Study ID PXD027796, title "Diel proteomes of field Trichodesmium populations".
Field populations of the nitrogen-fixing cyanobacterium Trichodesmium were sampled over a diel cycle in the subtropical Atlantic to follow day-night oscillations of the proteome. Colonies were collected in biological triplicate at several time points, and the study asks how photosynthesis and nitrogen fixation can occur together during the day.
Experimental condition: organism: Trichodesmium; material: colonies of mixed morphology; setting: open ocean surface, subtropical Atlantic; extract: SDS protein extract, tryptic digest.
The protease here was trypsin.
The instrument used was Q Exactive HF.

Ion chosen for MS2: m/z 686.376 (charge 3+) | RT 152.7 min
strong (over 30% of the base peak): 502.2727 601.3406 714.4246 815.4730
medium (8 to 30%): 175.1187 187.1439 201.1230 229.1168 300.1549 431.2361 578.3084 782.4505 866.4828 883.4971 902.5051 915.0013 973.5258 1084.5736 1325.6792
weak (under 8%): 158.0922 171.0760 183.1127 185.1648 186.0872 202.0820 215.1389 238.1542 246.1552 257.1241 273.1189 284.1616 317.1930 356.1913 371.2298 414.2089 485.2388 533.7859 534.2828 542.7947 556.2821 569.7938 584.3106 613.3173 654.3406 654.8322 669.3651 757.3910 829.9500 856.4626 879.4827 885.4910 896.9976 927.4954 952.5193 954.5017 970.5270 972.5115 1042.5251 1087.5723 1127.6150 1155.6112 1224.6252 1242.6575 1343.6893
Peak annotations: y1-NH3+ at 158.0922 | y1+ at 175.1187 | internal NA at 186.0872 | internal IT-CO at 187.1439 | a2+ at 201.1230 | internal SN at 202.0820 | internal IT at 215.1389 | b2+ at 229.1168 | y2+ at 246.1552 | internal ANA at 257.1241 | internal SNA at 273.1189 | b3+ at 300.1549 | y3+ at 317.1930 | internal VANA at 356.1913 | y4-NH3+ at 414.2089 | y4+ at 431.2361 | y5+ at 502.2727 | b10-H2O++ at 533.7859 | b10-H2O++ 13C at 534.2828 | b10++ at 542.7947 | b11-NH3++ at 569.7938 | b11++ at 578.3084 | y6-NH3+ at 584.3106 | y6+ at 601.3406 | b12-NH3++ at 613.3173 | b6+ at 669.3651 | y7+ at 714.4246 | b7+ at 782.4505 | y8+ at 815.4730 | y16++ at 829.9500 | y17++ at 879.4827 | b8+ at 883.4971 | y9+ at 902.5051 | y18++ at 915.0013 | b9-H2O+ at 952.5193 | b9+ at 970.5270 | y19++ at 972.5115 | b10+ at 1084.5736 | a11+ at 1127.6150 | b11+ at 1155.6112 | b12-H2O+ at 1224.6252 | b13-H2O+ at 1325.6792 | b13+ at 1343.6893
Call: LDAVNRITSNASTIVANAAR
Match probability: 0.99
Mods: none
Elemental formula: C85H149N29O30
Bonds covered: 18 of 19
Precursor neutral mass: 2056.106 Da
Order not shown by the fragments: N5-R6